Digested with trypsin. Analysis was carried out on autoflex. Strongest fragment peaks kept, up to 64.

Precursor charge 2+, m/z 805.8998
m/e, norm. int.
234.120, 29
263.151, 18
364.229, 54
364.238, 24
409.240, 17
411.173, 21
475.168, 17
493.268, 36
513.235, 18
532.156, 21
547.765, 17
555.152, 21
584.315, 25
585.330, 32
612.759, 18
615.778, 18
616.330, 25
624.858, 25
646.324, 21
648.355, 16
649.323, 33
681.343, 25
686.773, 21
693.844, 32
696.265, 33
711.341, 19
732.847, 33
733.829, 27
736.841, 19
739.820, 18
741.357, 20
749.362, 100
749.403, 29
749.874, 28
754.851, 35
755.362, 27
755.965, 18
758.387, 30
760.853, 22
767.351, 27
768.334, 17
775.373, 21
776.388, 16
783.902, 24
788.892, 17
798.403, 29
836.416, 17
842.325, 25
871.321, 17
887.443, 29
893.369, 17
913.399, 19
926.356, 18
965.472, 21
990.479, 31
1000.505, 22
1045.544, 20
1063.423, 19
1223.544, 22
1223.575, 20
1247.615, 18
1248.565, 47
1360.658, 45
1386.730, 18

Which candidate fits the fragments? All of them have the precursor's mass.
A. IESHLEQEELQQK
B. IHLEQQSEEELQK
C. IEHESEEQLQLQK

It's B: IHLEQQSEEELQK. The b and y ions that match come to 2 for A, 12 for B and 3 for C.

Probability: 99%
Matched peaks:
  364.24 b3+
  475.17 SEEE internal
  493.27 b4+
  547.77 b9++
  615.78 y10-NH3++
  732.85 b12++
  749.36 y12++
  749.40 b6+
  775.37 y6+
  836.42 b7+
  965.47 b8+
  990.48 y8+
  1223.54 b10+
  1360.66 y11+